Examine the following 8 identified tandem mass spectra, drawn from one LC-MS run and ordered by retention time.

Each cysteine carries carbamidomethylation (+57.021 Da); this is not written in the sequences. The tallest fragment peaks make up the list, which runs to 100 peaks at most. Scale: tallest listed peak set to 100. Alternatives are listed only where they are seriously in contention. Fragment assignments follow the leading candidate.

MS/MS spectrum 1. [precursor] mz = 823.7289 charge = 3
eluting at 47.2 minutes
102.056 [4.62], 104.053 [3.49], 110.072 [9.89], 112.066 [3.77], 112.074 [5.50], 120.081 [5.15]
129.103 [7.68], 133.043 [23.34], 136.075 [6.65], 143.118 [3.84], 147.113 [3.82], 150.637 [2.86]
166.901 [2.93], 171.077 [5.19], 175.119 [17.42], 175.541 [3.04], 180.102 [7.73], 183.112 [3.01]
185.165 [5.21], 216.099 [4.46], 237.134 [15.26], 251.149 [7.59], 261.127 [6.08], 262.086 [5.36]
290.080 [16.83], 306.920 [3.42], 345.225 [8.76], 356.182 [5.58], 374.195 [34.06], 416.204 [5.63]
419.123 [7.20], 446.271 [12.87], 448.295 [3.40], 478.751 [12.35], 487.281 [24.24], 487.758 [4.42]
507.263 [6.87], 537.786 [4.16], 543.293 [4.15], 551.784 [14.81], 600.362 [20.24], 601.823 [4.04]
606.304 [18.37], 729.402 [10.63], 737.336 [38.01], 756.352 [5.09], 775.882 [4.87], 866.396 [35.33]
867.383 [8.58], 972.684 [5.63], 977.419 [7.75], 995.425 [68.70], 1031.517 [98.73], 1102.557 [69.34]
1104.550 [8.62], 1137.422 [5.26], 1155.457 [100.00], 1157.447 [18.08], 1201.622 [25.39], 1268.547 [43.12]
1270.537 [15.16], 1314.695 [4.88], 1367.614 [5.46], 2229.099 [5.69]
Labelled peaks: 1155.457 -> y9 | 1031.517 -> b10 | 1102.557 -> b11 | 995.425 -> y8 | 1268.547 -> y10 | 737.336 -> y6 | 866.396 -> y7 | 374.195 -> b3 | 1201.622 -> b12 | 487.281 -> b4 | 133.043 -> immonium C(cam) | 600.362 -> b5 | 606.304 -> y5 | 175.119 -> y1 | 290.080 -> int CE | 237.134 -> b2 | 551.784 -> b11 2+ | 446.271 -> y4 | 478.751 -> b9-H2O 2+ | 729.402 -> b6 | 110.072 -> immonium H | 345.225 -> y3 | 977.419 -> y8-H2O | 251.149 -> int HI | 419.123 -> int CEE | 507.263 -> b10-H2O 2+ | 356.182 -> b3-H2O | 1367.614 -> y11 | 262.086 -> int CT | 1314.695 -> b13 | 102.056 -> immonium E | 487.758 -> b9 2+ | 104.053 -> immonium M
Putative peptide: VHHIIETSGGAVICEEMCTGIR (99%)
Modified residues: only the fixed ones
Calculated monoisotopic mass: 2468.1610 Da
Residues whose order the peaks leave open: V1-H2, T7-G9, G20-I21

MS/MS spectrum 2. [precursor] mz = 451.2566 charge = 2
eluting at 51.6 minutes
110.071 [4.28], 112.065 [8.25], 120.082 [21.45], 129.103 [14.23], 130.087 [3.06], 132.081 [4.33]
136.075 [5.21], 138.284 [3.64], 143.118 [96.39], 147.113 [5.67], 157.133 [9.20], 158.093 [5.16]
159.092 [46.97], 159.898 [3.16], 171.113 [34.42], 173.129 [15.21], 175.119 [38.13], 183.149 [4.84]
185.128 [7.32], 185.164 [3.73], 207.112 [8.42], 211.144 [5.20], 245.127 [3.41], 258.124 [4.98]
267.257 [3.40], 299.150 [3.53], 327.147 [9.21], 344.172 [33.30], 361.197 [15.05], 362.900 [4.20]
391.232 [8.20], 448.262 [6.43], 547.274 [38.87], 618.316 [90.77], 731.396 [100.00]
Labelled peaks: 731.396 -> y5 | 143.118 -> a2 | 618.316 -> y4 | 159.092 -> immonium W | 547.274 -> y3 | 175.119 -> y1 | 171.113 -> b2 | 344.172 -> y2-NH3 | 361.197 -> y2 | 157.133 -> int IA-CO | 185.128 -> int IA | 158.093 -> y1-NH3 | 258.124 -> int AW
Putative peptide: AVIAWWR (99%)
Modified residues: none
Calculated monoisotopic mass: 900.4970 Da
Residues whose order the peaks leave open: A1-V2

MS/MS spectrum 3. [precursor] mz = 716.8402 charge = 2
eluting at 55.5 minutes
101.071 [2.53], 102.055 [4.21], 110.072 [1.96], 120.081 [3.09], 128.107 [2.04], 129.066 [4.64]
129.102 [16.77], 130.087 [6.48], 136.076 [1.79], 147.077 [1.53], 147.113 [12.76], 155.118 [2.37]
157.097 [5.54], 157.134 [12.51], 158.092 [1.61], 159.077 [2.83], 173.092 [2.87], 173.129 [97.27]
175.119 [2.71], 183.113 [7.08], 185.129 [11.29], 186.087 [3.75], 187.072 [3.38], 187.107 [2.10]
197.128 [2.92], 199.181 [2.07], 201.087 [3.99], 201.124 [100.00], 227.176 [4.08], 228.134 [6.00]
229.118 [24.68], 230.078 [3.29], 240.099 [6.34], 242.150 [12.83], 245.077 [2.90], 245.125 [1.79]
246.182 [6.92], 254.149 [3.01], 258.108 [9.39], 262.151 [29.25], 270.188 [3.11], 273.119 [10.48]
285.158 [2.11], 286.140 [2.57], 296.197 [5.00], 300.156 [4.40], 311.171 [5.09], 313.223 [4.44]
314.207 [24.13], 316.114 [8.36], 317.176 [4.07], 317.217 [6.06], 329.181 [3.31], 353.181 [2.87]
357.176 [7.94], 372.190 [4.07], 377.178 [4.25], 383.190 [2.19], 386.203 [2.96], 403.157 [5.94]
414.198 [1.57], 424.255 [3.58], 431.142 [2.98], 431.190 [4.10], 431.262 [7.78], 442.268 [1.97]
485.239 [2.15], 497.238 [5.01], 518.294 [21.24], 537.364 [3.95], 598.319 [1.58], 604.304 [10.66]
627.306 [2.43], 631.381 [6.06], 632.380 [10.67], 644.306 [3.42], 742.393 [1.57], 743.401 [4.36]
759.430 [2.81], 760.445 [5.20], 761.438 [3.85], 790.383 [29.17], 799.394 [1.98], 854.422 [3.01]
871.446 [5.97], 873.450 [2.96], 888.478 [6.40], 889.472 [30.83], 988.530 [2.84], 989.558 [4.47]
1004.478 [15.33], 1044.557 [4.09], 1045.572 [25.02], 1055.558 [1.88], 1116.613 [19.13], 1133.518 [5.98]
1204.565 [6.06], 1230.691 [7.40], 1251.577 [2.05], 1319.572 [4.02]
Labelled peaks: 201.124 -> a2 | 262.151 -> y2 | 790.383 -> y6 | 229.118 -> b2 | 1004.478 -> y8 | 604.304 -> y5 | 316.114 -> int DAE | 1204.565 -> y10 | 1133.518 -> y9 | 871.446 -> y7-H2O | 300.156 -> b3 | 377.178 -> y3 | 102.055 -> immonium E | 431.142 -> int DAED | 175.119 -> y1 | 245.125 -> y2-NH3 | 158.092 -> y1-NH3
Putative peptide: LDAEDVWNLDSR (99%)
Modified residues: none
Calculated monoisotopic mass: 1431.6630 Da
Residues whose order the peaks leave open: L1-D2, D5-V6, N8-L9

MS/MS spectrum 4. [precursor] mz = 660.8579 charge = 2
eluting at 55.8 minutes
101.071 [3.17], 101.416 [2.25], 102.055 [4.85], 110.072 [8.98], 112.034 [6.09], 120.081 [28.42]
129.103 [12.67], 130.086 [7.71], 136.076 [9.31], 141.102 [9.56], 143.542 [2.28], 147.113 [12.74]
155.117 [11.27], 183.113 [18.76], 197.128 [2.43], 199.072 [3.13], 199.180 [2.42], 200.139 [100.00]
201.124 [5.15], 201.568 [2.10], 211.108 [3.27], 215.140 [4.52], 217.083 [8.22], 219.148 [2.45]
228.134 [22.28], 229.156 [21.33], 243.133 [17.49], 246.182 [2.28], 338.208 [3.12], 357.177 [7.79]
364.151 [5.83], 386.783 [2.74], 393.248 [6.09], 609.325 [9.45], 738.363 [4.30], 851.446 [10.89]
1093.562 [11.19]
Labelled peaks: 200.139 -> a2 | 120.081 -> immonium F | 228.134 -> b2 | 229.156 -> y2-NH3 | 243.133 -> int IE | 147.113 -> y1 | 129.103 -> y1-H2O | 1093.562 -> y9 | 851.446 -> y7 | 609.325 -> y5 | 217.083 -> int ES | 357.177 -> b3 | 130.086 -> y1-NH3 | 393.248 -> y3 | 364.151 -> int SEF | 102.055 -> immonium E | 215.140 -> int IE-CO | 738.363 -> y6 | 211.108 -> b2-NH3 | 199.072 -> int ES-H2O | 246.182 -> y2
Putative peptide: NIELLESEFVK (99%)
Modified residues: none
Calculated monoisotopic mass: 1319.6973 Da
Residues whose order the peaks leave open: N1-I2, S7-E8

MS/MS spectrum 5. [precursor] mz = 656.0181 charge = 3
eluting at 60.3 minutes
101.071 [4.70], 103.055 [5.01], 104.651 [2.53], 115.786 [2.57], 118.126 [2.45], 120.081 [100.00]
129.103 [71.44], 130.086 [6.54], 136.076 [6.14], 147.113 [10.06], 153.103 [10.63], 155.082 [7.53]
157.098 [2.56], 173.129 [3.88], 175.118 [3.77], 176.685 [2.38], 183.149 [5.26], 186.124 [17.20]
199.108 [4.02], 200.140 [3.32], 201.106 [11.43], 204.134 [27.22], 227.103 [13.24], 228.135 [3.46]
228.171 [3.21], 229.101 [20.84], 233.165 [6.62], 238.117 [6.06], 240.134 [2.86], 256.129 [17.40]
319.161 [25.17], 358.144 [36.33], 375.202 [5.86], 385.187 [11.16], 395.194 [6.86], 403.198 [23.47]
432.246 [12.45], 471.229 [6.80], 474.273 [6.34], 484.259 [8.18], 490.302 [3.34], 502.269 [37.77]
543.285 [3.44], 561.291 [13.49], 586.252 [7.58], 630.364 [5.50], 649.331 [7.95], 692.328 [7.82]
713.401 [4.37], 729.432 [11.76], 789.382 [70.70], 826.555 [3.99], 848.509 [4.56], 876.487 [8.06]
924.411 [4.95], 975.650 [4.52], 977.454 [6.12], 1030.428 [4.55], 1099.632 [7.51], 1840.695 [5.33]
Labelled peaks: 120.081 -> immonium F | 129.103 -> y1-H2O | 789.382 -> y7 | 502.269 -> int PGTFV | 358.144 -> int PME | 204.134 -> y2 | 319.161 -> y3 | 403.198 -> int PGTF | 229.101 -> int PM | 256.129 -> int PGT | 186.124 -> y2-H2O | 561.291 -> y5 | 432.246 -> y4 | 729.432 -> b7 | 201.106 -> int PM-CO | 147.113 -> y1 | 876.487 -> b8 | 649.331 -> int PGTFVF | 692.328 -> y6 | 586.252 -> int PMEID | 155.082 -> int PG | 395.194 -> y7 2+ | 471.229 -> int PMEI | 130.086 -> y1-NH3 | 977.454 -> y9 | 238.117 -> int PGT-H2O | 630.364 -> b6 | 848.509 -> a8 | 199.108 -> int TP | 543.285 -> y5-H2O | 228.171 -> b2
Putative peptide: KVPGTFVFLSTPMEIDGK (99%)
Modified residues: none
Calculated monoisotopic mass: 1965.0281 Da
Residues whose order the peaks leave open: K1-V2, P3-F6, S10-T11

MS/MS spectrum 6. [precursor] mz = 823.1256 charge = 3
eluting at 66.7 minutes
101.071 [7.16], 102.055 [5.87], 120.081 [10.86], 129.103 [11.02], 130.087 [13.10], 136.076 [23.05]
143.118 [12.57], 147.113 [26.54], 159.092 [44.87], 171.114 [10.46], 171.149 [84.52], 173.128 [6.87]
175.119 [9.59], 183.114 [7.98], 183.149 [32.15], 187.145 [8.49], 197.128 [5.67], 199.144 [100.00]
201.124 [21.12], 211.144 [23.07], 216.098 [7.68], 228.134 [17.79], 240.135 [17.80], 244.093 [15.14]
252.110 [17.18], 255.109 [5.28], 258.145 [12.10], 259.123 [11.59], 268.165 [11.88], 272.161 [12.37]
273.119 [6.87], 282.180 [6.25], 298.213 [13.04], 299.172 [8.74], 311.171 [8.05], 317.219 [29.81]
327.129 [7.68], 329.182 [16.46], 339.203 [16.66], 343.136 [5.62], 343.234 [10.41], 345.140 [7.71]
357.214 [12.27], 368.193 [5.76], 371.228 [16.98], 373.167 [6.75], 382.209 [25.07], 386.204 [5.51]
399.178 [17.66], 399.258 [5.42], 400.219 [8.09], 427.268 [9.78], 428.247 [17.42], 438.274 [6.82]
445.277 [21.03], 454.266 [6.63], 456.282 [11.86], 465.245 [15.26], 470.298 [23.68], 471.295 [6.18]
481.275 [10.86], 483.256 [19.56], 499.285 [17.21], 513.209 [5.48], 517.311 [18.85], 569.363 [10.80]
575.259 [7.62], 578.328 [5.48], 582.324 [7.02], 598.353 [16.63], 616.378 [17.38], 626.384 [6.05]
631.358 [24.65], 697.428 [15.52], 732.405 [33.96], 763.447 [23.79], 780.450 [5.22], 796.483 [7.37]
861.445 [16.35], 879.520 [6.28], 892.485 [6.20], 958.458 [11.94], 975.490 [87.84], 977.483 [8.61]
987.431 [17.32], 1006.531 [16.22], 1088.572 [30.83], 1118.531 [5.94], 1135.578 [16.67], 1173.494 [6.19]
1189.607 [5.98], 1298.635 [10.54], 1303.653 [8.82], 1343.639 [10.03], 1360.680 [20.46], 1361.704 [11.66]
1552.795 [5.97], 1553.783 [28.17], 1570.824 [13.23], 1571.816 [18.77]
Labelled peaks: 199.144 -> b2 | 975.490 -> y8 | 171.149 -> a2 | 159.092 -> immonium W | 732.405 -> y6 | 183.149 -> int PL-CO | 1088.572 -> y9 | 317.219 -> y3 | 1553.783 -> y14-NH3 | 147.113 -> y1 | 382.209 -> int PLGN | 631.358 -> y5 | 211.144 -> int PL | 201.124 -> int VT | 445.277 -> y4 | 1360.680 -> y12 | 483.256 -> int PLGNT | 1571.816 -> y14 iso1 | 240.135 -> int VTG-H2O | 228.134 -> int LN | 428.247 -> y4-NH3 | 371.228 -> int VTGI | 329.182 -> int NTL | 861.445 -> y7 | 1006.531 -> y19 2+ | 697.428 -> b8 | 244.093 -> int NE | 1570.824 -> y14 | 130.087 -> y1-NH3 | 298.213 -> b3 | 143.118 -> int GI-CO | 272.161 -> int TGI | 357.214 -> int VVTG | 258.145 -> int VTG | 958.458 -> y8-NH3 | 268.165 -> int PLG | 456.282 -> b5 | 129.103 -> y1-H2O | 569.363 -> b6 | 171.114 -> int GI | 427.268 -> y4-H2O | 1303.653 -> y11 | 299.172 -> int QGI | 311.171 -> int NTL-H2O | 183.114 -> int VT-H2O | 345.140 -> int NET | 216.098 -> int NT | 327.129 -> int NET-H2O | 796.483 -> b9 | 101.071 -> immonium Q | 273.119 -> int GNT | 173.128 -> int VT-CO | 438.274 -> b5-H2O | 879.520 -> b10-H2O | 626.384 -> b7 | 1189.607 -> y10 | 1552.795 -> y14-H2O | 102.055 -> immonium E | 386.204 -> int LGNT | 399.258 -> b4 | 255.109 -> int GNT-H2O
Putative peptide: VVVTGIGAVTPLGNTLNETWQGIK (99%)
Modified residues: none
Calculated monoisotopic mass: 2466.3482 Da
Residues whose order the peaks leave open: P11-L12, G22-I23

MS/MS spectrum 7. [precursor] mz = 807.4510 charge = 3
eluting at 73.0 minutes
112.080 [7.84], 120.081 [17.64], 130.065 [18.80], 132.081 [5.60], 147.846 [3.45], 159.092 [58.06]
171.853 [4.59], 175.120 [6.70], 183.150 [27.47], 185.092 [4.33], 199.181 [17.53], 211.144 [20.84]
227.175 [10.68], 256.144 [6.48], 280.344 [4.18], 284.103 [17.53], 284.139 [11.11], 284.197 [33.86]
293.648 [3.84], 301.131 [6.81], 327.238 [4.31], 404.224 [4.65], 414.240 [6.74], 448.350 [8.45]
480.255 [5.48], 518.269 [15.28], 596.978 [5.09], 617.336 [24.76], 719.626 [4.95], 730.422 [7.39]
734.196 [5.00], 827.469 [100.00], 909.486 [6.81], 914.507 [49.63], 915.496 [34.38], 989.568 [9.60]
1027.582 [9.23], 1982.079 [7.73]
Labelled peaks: 827.469 -> y8 | 159.092 -> immonium W | 914.507 -> y9 | 284.197 -> b3 | 183.150 -> int PI-CO | 617.336 -> y6 | 211.144 -> int PI | 199.181 -> a2 | 518.269 -> y5 | 227.175 -> b2 | 1027.582 -> y10 | 730.422 -> y7 | 301.131 -> int WN | 414.240 -> y8 2+ | 175.120 -> y1 | 404.224 -> y4 | 185.092 -> int SP
Putative peptide: LLGAPIGTEGIAWNISPLVNATGR (90%)
Modified residues: none
Calculated monoisotopic mass: 2419.3223 Da
Residues whose order the peaks leave open: A4-N14, A21-G23

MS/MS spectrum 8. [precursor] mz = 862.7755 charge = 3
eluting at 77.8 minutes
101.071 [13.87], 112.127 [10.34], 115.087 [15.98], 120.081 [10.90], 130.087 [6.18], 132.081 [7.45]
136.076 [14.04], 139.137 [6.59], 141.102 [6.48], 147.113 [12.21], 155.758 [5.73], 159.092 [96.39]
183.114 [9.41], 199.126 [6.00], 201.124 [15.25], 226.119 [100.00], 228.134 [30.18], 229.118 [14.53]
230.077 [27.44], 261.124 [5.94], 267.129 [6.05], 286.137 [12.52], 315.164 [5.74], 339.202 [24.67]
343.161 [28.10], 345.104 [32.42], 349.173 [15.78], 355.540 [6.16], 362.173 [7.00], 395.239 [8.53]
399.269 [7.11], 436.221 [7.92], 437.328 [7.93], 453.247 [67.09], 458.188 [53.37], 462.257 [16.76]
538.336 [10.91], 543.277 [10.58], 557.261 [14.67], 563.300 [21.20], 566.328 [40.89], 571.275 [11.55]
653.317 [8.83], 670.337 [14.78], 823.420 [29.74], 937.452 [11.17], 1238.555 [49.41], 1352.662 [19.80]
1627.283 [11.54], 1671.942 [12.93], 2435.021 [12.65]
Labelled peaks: 226.119 -> int PQ | 159.092 -> immonium W | 453.247 -> int PQIN | 458.188 -> b4 | 1238.555 -> y10 | 566.328 -> int PQINI | 345.104 -> int DND | 228.134 -> int IN | 823.420 -> y7 | 343.161 -> b3 | 230.077 -> int DN | 339.202 -> int PQI | 563.300 -> y5 | 462.257 -> y4 | 349.173 -> y3 | 201.124 -> a2 | 670.337 -> b6 | 229.118 -> b2 | 136.076 -> immonium Y | 101.071 -> immonium Q | 147.113 -> y1 | 571.275 -> b5 | 937.452 -> y8 | 543.277 -> a5 | 653.317 -> b6-NH3 | 362.173 -> int PYT | 130.087 -> y1-NH3 | 261.124 -> int PY | 315.164 -> a3
Putative peptide: LDNDIVPQINILWDNPYTISDK (99%)
Modified residues: none
Calculated monoisotopic mass: 2585.3013 Da
Residues whose order the peaks leave open: L1-D2, P7-L12, W13-D14, P16-Y17, S20-D21

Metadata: The protease used was trypsin. Run on Q Exactive.